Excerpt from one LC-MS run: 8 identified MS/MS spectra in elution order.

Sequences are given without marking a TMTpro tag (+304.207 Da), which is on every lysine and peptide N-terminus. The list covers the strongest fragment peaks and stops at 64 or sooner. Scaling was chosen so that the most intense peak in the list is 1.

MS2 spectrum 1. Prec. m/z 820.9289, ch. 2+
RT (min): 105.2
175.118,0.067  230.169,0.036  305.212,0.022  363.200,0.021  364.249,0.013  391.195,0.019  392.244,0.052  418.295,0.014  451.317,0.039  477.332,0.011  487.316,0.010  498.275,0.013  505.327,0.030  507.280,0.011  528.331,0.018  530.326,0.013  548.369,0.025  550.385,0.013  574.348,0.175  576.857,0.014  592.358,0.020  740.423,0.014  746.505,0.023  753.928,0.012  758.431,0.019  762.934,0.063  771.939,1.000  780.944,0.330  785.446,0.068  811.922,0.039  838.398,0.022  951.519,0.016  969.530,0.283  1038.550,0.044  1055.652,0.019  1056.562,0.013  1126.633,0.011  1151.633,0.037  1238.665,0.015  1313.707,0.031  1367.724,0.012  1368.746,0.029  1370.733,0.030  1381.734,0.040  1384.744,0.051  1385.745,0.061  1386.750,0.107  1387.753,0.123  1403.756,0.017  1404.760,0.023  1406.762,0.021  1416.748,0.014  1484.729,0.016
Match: SIS(ph)PSPSAILER, very likely
Peak labels:
ion	m/z
y1	175.118
cleaved tag	305.212
a1	364.249
b1	392.244
a2	477.332
b2-18	487.316
b2	505.327
y4	530.326
b3-98	574.348
b5-98	758.431
p-98(2+)	771.939
y7	785.446
p-18(2+)	811.922
b5-18	838.398
y9-18	951.519
y9	969.530
y10-98	1038.550
b9-98	1126.633
y11-98	1151.633

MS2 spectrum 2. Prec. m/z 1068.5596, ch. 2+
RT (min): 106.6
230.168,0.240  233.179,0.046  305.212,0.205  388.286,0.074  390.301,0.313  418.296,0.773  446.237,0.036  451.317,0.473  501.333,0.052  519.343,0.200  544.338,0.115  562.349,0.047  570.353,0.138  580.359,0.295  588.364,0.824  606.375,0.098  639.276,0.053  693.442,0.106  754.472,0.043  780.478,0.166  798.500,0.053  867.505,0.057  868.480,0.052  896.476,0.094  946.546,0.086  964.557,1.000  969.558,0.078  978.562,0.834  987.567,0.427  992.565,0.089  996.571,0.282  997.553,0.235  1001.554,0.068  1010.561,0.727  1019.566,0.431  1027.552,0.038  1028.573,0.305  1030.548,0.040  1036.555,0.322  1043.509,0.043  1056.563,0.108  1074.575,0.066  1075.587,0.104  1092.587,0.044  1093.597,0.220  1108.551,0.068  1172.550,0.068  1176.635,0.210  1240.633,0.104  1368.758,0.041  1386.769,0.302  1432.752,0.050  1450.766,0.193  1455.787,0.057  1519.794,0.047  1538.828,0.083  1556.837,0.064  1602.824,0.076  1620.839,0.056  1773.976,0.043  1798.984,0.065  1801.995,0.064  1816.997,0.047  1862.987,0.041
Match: ITS(ph)PLM(ox)EPSSIEK, near certain
Peak labels:
ion	m/z
cleaved tag	305.212
a1	390.301
b1	418.296
y1	451.317
b2-18	501.333
b2	519.343
y2-18	562.349
y2	580.359
b3-98	588.364
y3	693.442
y4	780.478
b5-98	798.500
y5	867.505
a5	868.480
b5	896.476
y6-18	946.546
y6	964.557
p-98(2+)	1019.566
p-64(2+)	1036.555
b6	1043.509
b7-98	1074.575
y7-18	1075.587
y7	1093.597
b7-64	1108.551
b7	1172.550
y8-64	1176.635
y8	1240.633
y10-64	1386.769
y10-18	1432.752
y10	1450.766
y11-98	1519.794
y12-98	1620.839

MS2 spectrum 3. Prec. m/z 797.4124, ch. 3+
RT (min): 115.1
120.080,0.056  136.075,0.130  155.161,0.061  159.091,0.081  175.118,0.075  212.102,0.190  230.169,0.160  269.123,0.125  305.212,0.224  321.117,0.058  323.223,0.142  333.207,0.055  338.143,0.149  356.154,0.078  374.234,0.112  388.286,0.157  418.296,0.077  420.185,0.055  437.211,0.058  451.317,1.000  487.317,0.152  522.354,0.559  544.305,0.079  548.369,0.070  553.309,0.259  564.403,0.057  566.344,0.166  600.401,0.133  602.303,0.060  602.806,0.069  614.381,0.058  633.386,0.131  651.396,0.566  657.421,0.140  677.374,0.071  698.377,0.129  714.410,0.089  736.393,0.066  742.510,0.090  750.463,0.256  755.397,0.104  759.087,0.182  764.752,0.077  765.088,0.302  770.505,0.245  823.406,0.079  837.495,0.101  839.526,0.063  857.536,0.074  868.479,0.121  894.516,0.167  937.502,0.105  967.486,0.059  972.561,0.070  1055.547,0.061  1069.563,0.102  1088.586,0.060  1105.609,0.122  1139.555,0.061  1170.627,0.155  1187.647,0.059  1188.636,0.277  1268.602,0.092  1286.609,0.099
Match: S(ph)LLGLSNSEPNGSVEAK, very likely
Peak labels:
ion	m/z
int PN	212.102
int PNG	269.123
cleaved tag	305.212
int PNGS	356.154
y1	451.317
b2-98	487.317
y2	522.354
y8-18(2+)	544.305
y8(2+)	553.309
b3-98	600.401
y3-18	633.386
y3	651.396
b4-98	657.421
b3	698.377
y4	750.463
b4	755.397
p-98(3+)	764.752
b5-98	770.505
y5	837.495
b6-98	857.536
b5	868.479
y6	894.516
b6-18	937.502
b7	1069.563
y8-17	1088.586
y8	1105.609
b8-17	1139.555
b9-98	1187.647
b9-17	1268.602

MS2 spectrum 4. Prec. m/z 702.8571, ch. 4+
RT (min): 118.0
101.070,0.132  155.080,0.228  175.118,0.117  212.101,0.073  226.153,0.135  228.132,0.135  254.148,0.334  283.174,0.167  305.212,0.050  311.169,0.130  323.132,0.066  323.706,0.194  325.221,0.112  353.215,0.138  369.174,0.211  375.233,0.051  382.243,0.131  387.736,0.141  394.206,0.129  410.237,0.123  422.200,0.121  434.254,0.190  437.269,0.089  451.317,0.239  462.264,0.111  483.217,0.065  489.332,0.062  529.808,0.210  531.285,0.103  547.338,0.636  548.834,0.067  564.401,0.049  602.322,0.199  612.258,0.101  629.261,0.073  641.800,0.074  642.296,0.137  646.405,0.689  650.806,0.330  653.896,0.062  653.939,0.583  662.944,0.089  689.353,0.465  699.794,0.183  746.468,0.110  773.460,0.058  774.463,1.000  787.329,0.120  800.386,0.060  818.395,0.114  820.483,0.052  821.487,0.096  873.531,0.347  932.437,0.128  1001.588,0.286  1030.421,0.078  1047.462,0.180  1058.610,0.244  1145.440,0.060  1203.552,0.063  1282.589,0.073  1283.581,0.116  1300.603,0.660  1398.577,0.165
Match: ELVQVQGPGVVPGVDNESAS(ph)SSIR, very likely
Peak labels:
ion	m/z
immonium Q	101.070
int GP	155.080
y1	175.118
int GPG	212.101
int VQ	228.132
int PGV	254.148
cleaved tag	305.212
int GPGV	311.169
int PGVV	353.215
int PGVD	369.174
y3	375.233
b1	434.254
y4	462.264
int PGVDN	483.217
y5-98	531.285
b2	547.338
y6-98	602.322
int PGVDNE	612.258
y5	629.261
b3	646.405
y13-98(2+)	650.806
y7-98	689.353
y13(2+)	699.794
a4	746.468
b4	774.463
y7	787.329
y8-98	818.395
b5	873.531
y9-98	932.437
b6	1001.588
y9	1030.421
y10-98	1047.462
b7	1058.610
y10	1145.440
y12-98	1203.552
y13-98	1300.603
y13	1398.577

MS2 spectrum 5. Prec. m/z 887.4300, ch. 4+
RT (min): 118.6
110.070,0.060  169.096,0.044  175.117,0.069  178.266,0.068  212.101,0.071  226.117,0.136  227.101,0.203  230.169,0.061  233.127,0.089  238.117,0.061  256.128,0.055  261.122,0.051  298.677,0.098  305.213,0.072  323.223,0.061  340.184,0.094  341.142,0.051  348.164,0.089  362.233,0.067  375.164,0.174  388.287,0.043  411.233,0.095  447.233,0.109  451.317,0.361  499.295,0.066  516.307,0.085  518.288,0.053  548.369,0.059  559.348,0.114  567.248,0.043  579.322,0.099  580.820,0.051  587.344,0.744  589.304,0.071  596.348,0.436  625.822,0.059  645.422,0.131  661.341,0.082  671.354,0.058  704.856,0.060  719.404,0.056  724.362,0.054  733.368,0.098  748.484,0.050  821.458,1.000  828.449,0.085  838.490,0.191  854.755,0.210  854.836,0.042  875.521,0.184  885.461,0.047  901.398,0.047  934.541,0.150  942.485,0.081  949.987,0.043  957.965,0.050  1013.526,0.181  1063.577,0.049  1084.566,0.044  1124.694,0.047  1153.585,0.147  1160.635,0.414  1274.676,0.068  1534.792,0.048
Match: GPGAPGSGGAAS(ph)PASGLGYDPYNPELPQPPVQR via the M+1 peak, near certain
Peak labels:
ion	m/z
int AP	169.096
y1	175.117
int NP	212.101
int PQ	226.117
int PE	227.101
int PY-28	233.127
int PAS-18	238.117
int PAS	256.128
int PY	261.122
y5(2+)	298.677
cleaved tag	305.213
int PEL	340.184
int NPE	341.142
b1	362.233
int PYN	375.164
y7(2+)	411.233
y4	499.295
b3	516.307
a4	559.348
y5-17	579.322
y10(2+)	580.820
b4	587.344
y5	596.348
y7	821.458
b7	828.449
b8	885.461
y8	934.541
b9	942.485
b10	1013.526
y9	1063.577
b11	1084.566
b12-98	1153.585
y10	1160.635
y11	1274.676
y13	1534.792

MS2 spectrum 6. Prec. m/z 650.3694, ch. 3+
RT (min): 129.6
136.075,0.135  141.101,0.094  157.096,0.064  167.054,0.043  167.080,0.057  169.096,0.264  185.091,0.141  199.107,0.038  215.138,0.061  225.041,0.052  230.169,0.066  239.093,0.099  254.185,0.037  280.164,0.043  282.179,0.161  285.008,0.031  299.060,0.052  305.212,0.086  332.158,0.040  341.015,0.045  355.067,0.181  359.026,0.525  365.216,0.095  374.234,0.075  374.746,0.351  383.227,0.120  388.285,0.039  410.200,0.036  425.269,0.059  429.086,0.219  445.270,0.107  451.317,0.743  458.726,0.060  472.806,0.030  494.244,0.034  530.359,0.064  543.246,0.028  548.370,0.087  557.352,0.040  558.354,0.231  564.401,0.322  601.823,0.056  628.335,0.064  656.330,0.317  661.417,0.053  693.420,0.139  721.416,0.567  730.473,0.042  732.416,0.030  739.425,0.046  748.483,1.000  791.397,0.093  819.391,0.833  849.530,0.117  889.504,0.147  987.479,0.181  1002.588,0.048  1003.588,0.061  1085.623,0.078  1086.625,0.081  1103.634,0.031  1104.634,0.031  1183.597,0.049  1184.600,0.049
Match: S(ph)ALYPALTPSIK, near certain
Peak labels:
ion	m/z
immonium Y	136.075
int PA-28	141.101
int PS-28	157.096
int PS-18	167.080
int PA	169.096
int PS	185.091
int TP	199.107
int LT	215.138
int PAL	282.179
cleaved tag	305.212
int YPA	332.158
y4(2+)	374.746
int PALT	383.227
y5(2+)	425.269
b2-98	445.270
y1	451.317
y6-18(2+)	472.806
b2	543.246
b3-98	558.354
y2	564.401
a3	628.335
b3	656.330
b4-98	721.416
y4-18	730.473
y4	748.483
a4	791.397
b4	819.391
y5	849.530
b6-98	889.504
b6	987.479
b7-98	1002.588
b7-98 isotope	1003.588
b8-98	1103.634
b8-98 isotope	1104.634
b8-18	1183.597
b8-18 isotope	1184.600

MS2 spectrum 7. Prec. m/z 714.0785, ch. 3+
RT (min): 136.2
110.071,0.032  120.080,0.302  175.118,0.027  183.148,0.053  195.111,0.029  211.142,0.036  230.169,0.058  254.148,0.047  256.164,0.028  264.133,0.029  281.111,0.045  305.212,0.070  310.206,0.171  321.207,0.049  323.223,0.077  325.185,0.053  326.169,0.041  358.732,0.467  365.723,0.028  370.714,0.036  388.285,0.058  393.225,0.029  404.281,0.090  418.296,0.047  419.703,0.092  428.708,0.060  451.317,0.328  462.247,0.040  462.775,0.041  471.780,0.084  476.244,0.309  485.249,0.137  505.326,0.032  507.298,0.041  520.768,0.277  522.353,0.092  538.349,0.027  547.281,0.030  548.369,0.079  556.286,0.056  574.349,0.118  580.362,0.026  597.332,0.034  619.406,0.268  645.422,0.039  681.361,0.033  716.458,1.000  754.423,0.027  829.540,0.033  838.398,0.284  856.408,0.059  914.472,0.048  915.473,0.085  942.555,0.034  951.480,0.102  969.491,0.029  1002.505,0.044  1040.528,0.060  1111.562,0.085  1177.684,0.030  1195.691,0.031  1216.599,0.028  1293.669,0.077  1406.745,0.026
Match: VTS(ph)PSLAALSLPPAK, near certain
Peak labels:
ion	m/z
int LP-28	183.148
int PP	195.111
int LP	211.142
int LAA	256.164
cleaved tag	305.212
y3(2+)	310.206
y4(2+)	358.732
b1	404.281
y1	451.317
b2	505.326
y2	522.353
b3-98	574.349
y3	619.406
y4	716.458
y5	829.540
b5-18	838.398
b5	856.408
b7-98	942.555
b6-18	951.480
b6	969.491
b7	1040.528
b8	1111.562
b10-18	1293.669
b11-18	1406.745

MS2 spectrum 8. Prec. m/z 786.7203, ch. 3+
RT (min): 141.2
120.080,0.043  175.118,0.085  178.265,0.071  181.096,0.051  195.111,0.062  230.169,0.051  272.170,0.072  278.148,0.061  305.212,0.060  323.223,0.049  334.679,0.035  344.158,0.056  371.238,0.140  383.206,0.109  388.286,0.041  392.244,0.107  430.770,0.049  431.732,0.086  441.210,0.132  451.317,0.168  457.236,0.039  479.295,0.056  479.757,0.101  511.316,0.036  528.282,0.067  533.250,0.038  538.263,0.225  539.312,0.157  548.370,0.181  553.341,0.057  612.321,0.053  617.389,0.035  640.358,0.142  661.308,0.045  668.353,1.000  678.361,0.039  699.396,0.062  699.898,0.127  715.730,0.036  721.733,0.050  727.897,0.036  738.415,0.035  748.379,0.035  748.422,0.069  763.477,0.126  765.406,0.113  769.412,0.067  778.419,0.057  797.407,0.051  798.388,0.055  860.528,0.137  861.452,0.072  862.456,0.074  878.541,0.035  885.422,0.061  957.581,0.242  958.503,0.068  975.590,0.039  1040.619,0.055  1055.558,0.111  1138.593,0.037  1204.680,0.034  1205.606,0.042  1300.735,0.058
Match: SFEPPPYT(ph)PPPILS(ph)PVR, near certain
Peak labels:
ion	m/z
immonium F	120.080
y1	175.118
int PP	195.111
cleaved tag	305.212
y3	371.238
b1	392.244
y8-98(2+)	430.770
y9-98(2+)	479.295
y8(2+)	479.757
a2	511.316
y9(2+)	528.282
b2	539.312
y5-98	553.341
a3	640.358
b3	668.353
y13-98(2+)	748.379
y7-98	763.477
b4	765.406
y8-98	860.528
y7	861.452
b5	862.456
y9-98	957.581
y8	958.503
y9	1055.558
y10-98	1138.593
b8-98	1205.606

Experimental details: Recorded for this sample: fraction: 7. Protease: trypsin. Fragmentation | HCD.